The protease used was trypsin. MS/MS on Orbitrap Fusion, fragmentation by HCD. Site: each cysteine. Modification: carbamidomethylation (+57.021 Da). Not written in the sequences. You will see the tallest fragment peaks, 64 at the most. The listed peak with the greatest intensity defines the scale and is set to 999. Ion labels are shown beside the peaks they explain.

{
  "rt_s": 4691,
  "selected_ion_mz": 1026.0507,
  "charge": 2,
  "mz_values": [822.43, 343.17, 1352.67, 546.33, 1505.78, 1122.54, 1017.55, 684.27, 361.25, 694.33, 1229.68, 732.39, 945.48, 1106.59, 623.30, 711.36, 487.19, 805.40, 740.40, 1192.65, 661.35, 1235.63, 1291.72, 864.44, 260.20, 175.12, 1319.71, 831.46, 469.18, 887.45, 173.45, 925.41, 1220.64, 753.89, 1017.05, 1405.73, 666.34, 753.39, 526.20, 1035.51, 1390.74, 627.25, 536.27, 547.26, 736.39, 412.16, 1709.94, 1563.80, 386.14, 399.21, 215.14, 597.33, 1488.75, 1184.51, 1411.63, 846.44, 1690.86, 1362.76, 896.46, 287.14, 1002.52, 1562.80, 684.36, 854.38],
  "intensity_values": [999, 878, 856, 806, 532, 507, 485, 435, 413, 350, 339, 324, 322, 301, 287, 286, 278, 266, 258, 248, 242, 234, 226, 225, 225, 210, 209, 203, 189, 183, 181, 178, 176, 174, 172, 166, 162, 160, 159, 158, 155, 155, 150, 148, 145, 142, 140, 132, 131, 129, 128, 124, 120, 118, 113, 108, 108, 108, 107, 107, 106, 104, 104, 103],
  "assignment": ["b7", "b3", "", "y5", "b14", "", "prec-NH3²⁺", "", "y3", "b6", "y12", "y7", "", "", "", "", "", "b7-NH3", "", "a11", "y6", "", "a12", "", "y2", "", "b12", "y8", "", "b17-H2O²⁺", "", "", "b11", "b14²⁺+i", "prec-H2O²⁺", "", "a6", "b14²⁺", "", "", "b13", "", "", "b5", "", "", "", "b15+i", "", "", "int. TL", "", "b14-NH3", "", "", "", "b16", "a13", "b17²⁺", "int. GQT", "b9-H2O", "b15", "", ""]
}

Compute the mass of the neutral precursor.
2050.087 Da, found by subtracting 1.00728 from the m/z and multiplying the difference by 2.

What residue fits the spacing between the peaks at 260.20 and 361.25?
For a gap of 101.05, the match is threonine (T), with residue mass 101.05.

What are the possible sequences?
1. RADGFFKPTSIVADGQTLK (confidence 0.99)